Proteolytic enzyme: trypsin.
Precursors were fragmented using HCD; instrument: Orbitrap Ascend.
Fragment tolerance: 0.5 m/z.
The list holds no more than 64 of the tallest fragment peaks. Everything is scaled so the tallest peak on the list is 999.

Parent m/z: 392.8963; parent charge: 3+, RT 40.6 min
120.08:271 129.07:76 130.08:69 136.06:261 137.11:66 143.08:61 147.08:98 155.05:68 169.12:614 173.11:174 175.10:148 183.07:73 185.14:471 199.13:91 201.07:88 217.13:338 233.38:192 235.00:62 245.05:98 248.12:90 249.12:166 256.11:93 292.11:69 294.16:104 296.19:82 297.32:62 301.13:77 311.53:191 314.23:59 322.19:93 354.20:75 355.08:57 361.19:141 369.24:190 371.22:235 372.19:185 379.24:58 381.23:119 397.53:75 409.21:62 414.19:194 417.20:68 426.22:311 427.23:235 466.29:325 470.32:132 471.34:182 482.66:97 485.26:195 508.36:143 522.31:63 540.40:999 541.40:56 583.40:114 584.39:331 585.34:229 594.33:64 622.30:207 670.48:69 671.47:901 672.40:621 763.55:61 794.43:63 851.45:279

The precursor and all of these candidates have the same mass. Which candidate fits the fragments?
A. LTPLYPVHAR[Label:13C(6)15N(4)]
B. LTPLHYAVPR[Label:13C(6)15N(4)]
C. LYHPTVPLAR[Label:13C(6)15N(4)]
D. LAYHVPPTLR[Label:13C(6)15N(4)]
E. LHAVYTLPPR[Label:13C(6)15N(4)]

Answer: C

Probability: 98%
Fragment annotation: 136.06 is imm(Y) | 185.14 is y1 | 249.12 is a2 | 256.11 is y2 | 369.24 is y3 | 414.19 is b3 | 466.29 is y4 | 594.33 is b5-H2O | 763.55 is y7